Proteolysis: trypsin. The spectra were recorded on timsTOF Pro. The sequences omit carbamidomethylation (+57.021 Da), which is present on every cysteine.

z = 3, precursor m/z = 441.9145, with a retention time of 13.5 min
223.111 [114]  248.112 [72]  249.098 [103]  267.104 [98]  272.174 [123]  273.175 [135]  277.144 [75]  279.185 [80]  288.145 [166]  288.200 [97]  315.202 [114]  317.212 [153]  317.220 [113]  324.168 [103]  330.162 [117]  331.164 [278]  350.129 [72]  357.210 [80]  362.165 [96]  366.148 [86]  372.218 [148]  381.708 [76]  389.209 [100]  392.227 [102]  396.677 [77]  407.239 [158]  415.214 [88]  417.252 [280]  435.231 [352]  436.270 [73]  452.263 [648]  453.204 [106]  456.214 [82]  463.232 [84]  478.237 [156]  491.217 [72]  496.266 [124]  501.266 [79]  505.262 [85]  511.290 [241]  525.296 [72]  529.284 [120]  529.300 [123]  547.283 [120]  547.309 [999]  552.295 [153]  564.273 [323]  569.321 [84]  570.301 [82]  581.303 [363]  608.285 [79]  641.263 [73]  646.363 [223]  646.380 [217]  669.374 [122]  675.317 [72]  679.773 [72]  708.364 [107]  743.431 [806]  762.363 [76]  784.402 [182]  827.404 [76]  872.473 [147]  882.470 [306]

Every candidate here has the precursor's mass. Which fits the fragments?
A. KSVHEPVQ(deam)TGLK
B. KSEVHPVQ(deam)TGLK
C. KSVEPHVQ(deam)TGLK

Candidate A: KSVHEPVQ(deam)TGLK.

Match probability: 98%
What each peak is: {"b3": 315.202, "y3": 317.220, "SVH internal": 324.168, "b6-NH3++": 331.164, "y7++": 372.218, "b7++": 389.209, "b4-NH3": 435.231, "b4": 452.263, "VHEP internal": 463.232, "y9-H2O++": 496.266, "y9++": 505.262, "y5-H2O": 529.300, "y5": 547.309, "b5-NH3": 564.273, "b5": 581.303, "y6": 646.380, "y7": 743.431, "y8": 872.473}